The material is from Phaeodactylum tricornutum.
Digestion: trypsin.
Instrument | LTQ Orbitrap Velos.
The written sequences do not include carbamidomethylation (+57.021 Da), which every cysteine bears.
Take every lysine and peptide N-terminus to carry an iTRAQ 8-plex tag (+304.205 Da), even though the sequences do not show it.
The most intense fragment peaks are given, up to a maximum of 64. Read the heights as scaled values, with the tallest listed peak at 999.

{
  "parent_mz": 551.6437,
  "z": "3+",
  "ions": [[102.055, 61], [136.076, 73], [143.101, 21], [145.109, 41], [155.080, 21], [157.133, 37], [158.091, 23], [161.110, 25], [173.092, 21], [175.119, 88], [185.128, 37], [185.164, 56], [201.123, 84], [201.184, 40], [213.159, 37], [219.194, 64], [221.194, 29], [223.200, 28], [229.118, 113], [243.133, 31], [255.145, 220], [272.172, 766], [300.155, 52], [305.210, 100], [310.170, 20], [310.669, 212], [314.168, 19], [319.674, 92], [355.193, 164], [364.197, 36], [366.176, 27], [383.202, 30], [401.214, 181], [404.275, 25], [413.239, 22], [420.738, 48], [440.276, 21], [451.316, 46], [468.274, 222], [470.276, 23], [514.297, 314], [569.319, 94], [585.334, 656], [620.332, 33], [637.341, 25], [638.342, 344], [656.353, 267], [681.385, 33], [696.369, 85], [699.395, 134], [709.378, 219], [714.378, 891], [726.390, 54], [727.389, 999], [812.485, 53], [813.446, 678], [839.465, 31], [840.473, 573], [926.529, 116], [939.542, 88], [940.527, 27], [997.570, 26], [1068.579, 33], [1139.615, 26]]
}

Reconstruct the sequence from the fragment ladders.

The neutral mass calculated from the precursor m/z 551.6437 and charge 3+ is 1651.909 Da.

y ions: C-terminus first, starting mass water plus a proton (19.018):
y1 175.119: +156.101 = R
y2 272.172: +97.053 = P
y3 401.214: +129.042 = E
y4 514.297: +113.083 = L/I
y5 585.334: +71.037 = A
y6 714.378: +129.044 = E
y7 813.446: +99.068 = V
y8 926.529: +113.083 = L/I
y9 997.570: +71.041 = A
From the final y ion to the full peptide (MH+): 655.35 = an unread stretch

Here is the b series, read from the N-terminus and starting from a proton (1.007):
b1 468.274: +467.267 = Y with the terminal +304.21
b2 569.319: +101.045 = T
b3 656.353: +87.034 = S
b4 727.389: +71.036 = A
b5 840.473: +113.084 = L/I
b6 939.542: +99.069 = V
b7 1068.579: +129.037 = E
b8 1139.615: +71.036 = A

The assignment is YTSAIVEALEPR, and calculation gives its mass as 1651.909 Da. Telling L from I takes more than these masses.

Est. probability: 99%
Ion assignments: b4+ 727.389; y6+ 714.378; y2+ 272.172; y7+ 813.446; y5+ 585.334; b5+ 840.473; b3-H2O+ 638.342; y4+ 514.297; b3+ 656.353; b1+ 468.274; y2-NH3+ 255.145; b4-H2O+ 709.378; y3+ 401.214; a4+ 699.395; y8+ 926.529; int(VE) 229.118; cleaved tag 305.210; b2+ 569.319; y1+ 175.119; b6+ 939.542; y6-H2O+ 696.369; int(VE-CO) 201.123; immonium Y 136.076; immonium E 102.055; int(IV-CO) 185.164; a5+ 812.485; int(VEA) 300.155; int(AI-CO) 157.133; int(IV) 213.159; int(AI) 185.128; b7+ 1068.579; int(LE) 243.133; y3-H2O+ 383.202; y9+ 997.570; b8+ 1139.615; y1-NH3+ 158.091; int(AIVE) 413.239; a1+ 440.276; int(EAL) 314.168